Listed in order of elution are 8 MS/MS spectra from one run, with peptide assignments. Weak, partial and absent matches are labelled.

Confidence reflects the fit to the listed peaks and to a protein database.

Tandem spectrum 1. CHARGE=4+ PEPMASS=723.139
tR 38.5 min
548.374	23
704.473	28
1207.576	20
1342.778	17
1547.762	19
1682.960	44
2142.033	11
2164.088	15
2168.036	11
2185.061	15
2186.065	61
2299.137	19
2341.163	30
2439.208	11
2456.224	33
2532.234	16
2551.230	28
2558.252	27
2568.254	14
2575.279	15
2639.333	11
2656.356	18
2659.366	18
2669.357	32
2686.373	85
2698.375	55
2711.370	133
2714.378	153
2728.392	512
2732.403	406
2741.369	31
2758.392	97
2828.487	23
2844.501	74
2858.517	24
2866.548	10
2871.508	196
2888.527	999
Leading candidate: (+304.21)-GLSYETTESPRPVGQAADRPK(+304.21) + a sodium ion in place of a proton (+21.982 Da) (site open) (confidence 40%)
Interpreted peaks:
2186.07 → b18+
1682.96 → y13+
704.47 → y3+
548.37 → y2+
1207.58 → b8+
1547.76 → b11+
1342.78 → y10+
2439.21 → b20+
2168.04 → b18-H2O+

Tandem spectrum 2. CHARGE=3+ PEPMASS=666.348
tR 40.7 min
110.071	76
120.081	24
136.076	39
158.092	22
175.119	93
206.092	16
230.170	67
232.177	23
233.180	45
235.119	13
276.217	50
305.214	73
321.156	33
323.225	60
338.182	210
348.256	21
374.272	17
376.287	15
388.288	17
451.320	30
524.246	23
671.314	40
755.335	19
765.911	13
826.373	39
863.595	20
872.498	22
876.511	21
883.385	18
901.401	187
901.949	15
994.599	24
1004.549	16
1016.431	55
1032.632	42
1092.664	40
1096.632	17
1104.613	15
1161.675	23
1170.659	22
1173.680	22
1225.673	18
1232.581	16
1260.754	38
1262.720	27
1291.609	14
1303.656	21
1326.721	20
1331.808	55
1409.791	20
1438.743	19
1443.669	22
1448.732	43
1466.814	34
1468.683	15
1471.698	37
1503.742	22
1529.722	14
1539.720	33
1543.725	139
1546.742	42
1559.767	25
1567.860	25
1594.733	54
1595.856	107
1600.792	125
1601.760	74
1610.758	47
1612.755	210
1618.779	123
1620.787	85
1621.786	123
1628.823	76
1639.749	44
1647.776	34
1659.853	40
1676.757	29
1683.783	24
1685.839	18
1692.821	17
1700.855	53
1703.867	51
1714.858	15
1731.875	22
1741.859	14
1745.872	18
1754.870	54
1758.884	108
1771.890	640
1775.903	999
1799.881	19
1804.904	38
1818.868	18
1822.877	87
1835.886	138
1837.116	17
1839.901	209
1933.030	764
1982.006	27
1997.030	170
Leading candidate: (+304.21)-PM(+15.99)K(+304.21)DETFGEYR (confidence 80%); alternatively (+304.21)-P(+15.99)MK(+304.21)DETFGEYR (confidence 10%)
Interpreted peaks (top candidate):
338.18 → y2+
901.40 → y7+
1997.03 → prec+
1595.86 → b9-CH4SO+
175.12 → y1+
305.21 → cleaved tag
1016.43 → y8+
1448.73 → y9+
1032.63 → b4-CH4SO+
671.31 → y5+
1659.85 → b9+
136.08 → imm. Y
1804.90 → b10-H2O+
1466.81 → b8-CH4SO+
321.16 → y2-NH3+
1262.72 → b6-CH4SO+
120.08 → imm. F
524.25 → y4+
1161.68 → b5-CH4SO+
158.09 → y1-NH3+
1326.72 → b6+
1409.79 → b7-CH4SO+
755.34 → y6-NH3+
1225.67 → b5+
1096.63 → b4+
374.27 → a1+
765.91 → b8++

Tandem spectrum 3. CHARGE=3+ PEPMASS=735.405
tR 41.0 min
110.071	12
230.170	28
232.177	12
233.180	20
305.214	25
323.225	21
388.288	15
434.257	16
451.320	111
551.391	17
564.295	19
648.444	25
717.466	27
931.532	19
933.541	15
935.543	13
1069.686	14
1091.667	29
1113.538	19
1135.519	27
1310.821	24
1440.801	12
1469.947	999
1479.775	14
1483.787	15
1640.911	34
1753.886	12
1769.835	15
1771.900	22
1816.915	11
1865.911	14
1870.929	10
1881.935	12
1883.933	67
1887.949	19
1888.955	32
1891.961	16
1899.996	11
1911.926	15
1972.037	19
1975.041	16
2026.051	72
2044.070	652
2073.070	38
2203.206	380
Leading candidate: (+304.21)-GSDSIAYDK(+304.21)GEK(+304.21) plus a sodium ion in place of a proton (+21.982 Da), site not determined (confidence 40%)
Interpreted peaks:
451.32 → y1+
1640.91 → y9+
1135.52 → b8+
305.21 → cleaved tag
564.30 → b3+
1069.69 → y4+
1440.80 → y7+
1753.89 → b11+

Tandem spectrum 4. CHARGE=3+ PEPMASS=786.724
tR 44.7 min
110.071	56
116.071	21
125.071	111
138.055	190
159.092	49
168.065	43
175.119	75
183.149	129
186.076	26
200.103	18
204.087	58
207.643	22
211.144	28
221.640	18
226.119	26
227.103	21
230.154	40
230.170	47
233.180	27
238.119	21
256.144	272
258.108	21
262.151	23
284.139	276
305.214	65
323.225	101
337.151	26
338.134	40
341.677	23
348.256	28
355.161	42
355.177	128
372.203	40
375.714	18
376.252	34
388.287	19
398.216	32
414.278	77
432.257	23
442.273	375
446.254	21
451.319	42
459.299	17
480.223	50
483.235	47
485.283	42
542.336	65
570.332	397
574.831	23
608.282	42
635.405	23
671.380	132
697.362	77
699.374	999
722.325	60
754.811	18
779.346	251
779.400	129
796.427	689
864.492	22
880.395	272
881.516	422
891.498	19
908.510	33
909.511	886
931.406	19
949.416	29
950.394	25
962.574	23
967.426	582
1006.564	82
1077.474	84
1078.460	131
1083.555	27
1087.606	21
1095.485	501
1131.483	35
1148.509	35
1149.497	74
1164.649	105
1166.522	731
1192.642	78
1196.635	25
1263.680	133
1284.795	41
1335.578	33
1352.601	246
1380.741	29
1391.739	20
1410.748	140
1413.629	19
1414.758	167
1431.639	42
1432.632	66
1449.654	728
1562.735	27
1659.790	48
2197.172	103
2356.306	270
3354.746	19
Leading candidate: (+304.21)-HQEPLPWAQSTGNQMSSR (confidence 99%)
Interpreted peaks:
699.37 → b3+
909.51 → b5+
1166.52 → y11+
1449.65 → y13+
796.43 → b4+
967.43 → y9+
1095.49 → y10+
881.52 → a5+
570.33 → b2+
442.27 → b1+
284.14 → internal PW
256.14 → internal PW-CO
880.40 → y8+
779.35 → y7+
1352.60 → y12+
1263.68 → b8+
671.38 → a3+
1078.46 → y10-NH3+
183.15 → internal PL-CO
779.40 → b4-NH3+
355.18 → internal PWA
1164.65 → a7+
1077.47 → y10-H2O+
1006.56 → b6+
1192.64 → b7+
414.28 → a1+
175.12 → y1+
1149.50 → y11-NH3+
1432.63 → y13-NH3+
542.34 → a2+
305.21 → cleaved tag
722.33 → y6+
110.07 → imm. H
480.22 → y4+
159.09 → imm. W
1659.79 → y15+
483.24 → internal PWAQ
355.16 → internal QEP
608.28 → y5+
1431.64 → y13-H2O+
1148.51 → y11-H2O+
1335.58 → y12-NH3+
949.42 → y9-H2O+
211.14 → internal PL
1562.74 → y14+
337.15 → internal QEP-H2O
950.39 → y9-NH3+
262.15 → y2+
341.68 → b3-NH3++
227.10 → internal EP
258.11 → internal QE
446.25 → b5-H2O++
1391.74 → b9+
891.50 → b5-H2O+
200.10 → internal AQ
221.64 → b1++

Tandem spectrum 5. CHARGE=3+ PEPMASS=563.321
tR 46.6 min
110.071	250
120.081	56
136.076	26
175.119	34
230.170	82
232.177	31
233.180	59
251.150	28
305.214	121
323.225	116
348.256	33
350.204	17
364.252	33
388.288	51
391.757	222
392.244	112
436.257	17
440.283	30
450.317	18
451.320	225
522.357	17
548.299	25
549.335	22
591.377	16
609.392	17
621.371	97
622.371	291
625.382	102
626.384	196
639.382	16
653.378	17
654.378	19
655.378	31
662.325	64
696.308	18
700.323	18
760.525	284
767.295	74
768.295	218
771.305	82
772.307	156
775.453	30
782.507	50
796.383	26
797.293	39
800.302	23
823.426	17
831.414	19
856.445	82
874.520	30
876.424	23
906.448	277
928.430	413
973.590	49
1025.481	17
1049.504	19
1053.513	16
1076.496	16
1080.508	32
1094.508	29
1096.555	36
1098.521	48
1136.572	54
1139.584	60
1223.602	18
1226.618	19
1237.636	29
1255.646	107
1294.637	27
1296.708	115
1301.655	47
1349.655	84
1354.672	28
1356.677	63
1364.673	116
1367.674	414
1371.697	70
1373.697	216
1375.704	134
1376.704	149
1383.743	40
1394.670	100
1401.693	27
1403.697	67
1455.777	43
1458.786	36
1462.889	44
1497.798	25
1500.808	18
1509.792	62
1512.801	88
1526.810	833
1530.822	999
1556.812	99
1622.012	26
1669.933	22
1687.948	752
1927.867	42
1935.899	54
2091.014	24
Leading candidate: no peptide assigned

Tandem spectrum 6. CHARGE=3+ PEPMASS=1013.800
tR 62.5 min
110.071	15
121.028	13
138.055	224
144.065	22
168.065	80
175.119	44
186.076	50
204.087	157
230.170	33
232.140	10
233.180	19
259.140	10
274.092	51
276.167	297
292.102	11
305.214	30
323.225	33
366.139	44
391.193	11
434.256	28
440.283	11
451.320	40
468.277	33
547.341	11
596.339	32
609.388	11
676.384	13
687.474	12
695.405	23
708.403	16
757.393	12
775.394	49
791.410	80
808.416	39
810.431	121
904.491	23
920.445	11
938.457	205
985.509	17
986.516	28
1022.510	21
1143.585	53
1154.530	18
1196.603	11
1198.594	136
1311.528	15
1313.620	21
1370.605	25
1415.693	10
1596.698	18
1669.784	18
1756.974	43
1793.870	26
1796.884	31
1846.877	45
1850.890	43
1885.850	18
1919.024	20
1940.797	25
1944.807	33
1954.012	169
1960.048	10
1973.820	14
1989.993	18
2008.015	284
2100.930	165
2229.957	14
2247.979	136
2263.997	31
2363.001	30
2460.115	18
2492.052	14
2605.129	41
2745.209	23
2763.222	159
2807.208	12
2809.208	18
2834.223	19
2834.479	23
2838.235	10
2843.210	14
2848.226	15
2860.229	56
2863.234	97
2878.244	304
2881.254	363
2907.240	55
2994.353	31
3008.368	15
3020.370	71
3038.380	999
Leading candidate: (+304.21)-EIEDLSQSQSPESETDYPVSTDTR, carrying a sodium ion in place of a proton (+21.982 Da) at an undetermined site (confidence 90%)
Interpreted peaks:
276.17 → y2+
938.46 → y8+
2247.98 → b17-NH3+
791.41 → b4+
775.39 → y7+
175.12 → y1+
305.21 → cleaved tag
434.26 → b1+
1370.61 → y12+
904.49 → b5+
1154.53 → y10+
1669.78 → b12+
1885.85 → b14+
2848.23 → b23-NH3+
676.38 → b3+
547.34 → b2+
391.19 → y3+
920.45 → y8-H2O+
259.14 → y2-NH3+

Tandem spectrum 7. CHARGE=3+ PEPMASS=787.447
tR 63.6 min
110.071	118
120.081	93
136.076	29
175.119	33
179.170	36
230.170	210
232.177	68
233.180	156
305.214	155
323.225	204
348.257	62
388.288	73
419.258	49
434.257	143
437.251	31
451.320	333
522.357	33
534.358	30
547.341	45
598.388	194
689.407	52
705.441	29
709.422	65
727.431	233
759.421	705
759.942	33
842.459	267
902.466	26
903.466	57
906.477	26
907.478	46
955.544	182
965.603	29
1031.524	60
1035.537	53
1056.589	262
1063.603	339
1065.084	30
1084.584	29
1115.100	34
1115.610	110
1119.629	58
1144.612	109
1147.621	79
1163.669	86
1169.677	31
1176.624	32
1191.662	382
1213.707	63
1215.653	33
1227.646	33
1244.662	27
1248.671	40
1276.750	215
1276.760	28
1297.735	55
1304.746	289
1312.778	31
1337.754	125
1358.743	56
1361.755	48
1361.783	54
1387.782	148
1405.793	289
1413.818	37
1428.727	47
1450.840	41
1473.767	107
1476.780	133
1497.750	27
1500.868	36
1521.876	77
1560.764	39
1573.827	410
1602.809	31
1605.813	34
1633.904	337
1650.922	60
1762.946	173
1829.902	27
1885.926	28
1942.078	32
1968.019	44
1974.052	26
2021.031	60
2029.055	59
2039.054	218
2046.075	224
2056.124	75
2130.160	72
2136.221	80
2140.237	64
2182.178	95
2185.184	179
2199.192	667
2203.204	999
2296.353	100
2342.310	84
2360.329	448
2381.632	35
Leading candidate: (+304.21)-NK(+304.21)D(-18.01)DQITLDEFK(+304.21) (confidence 45%); alternatively (+304.21)-NK(+304.21)DD(-18.01)QITLDEFK(+304.21) (confidence 45%)
Interpreted peaks (top candidate):
2360.33 → prec+
1191.66 → b5+
1063.60 → b4+
1633.90 → b9+
451.32 → y1+
1304.75 → b6+
1405.79 → b7+
842.46 → y4+
1056.59 → y6+
727.43 → y3+
1276.75 → a6+
598.39 → y2+
955.54 → y5+
1762.95 → b10+
305.21 → cleaved tag
1387.78 → b7-H2O+
120.08 → imm. F
1163.67 → a5+
709.42 → y3-H2O+
1297.74 → y8+
419.26 → b1+
1500.87 → b8-H2O+
759.94 → b8++
1942.08 → y11+
1169.68 → y7+

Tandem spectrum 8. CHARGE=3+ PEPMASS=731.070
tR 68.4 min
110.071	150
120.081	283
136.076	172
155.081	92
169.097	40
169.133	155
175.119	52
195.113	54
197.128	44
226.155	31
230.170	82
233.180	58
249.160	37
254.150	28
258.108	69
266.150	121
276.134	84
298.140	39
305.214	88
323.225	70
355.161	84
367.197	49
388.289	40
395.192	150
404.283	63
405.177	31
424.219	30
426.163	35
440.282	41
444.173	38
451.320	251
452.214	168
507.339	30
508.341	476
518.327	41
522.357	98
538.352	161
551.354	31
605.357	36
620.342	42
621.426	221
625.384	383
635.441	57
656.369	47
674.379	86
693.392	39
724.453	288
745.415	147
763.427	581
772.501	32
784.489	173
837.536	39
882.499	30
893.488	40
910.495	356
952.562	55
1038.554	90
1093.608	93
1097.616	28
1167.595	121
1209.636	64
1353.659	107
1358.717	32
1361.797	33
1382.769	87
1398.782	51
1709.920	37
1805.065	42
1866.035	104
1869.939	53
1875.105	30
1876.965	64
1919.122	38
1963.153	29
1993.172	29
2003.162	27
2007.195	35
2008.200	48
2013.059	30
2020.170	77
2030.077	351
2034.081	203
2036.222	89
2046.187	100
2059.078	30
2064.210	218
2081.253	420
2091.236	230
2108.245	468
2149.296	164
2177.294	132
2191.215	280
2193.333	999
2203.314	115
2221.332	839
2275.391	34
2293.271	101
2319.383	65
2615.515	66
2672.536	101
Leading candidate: (+304.21)-VNSSAFQEADIVSSK(+304.21) selected as M+1 (confidence 99%)
Interpreted peaks:
763.43 → b5+
625.38 → y3+
910.50 → b6+
724.45 → y4+
120.08 → imm. F
451.32 → y1+
538.35 → y2+
745.42 → b5-H2O+
1167.60 → b8+
1353.66 → b10+
1038.55 → b7+
305.21 → cleaved tag
674.38 → b4-H2O+
404.28 → b1+
952.56 → y6+
518.33 → b2+
837.54 → y5+
444.17 → internal QEAD
605.36 → b3+
405.18 → internal FQE
882.50 → a6+

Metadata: Species of origin: Rattus norvegicus. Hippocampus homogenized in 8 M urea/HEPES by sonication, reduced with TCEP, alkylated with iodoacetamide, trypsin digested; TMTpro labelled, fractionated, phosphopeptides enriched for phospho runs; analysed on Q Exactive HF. Sample details: material: hippocampus; time: aged (70 weeks old at start); tmt mix: ethanol gavage and water gavage rats; fraction: 24. Cleavage enzyme: trypsin. Data acquired on Q Exactive HF.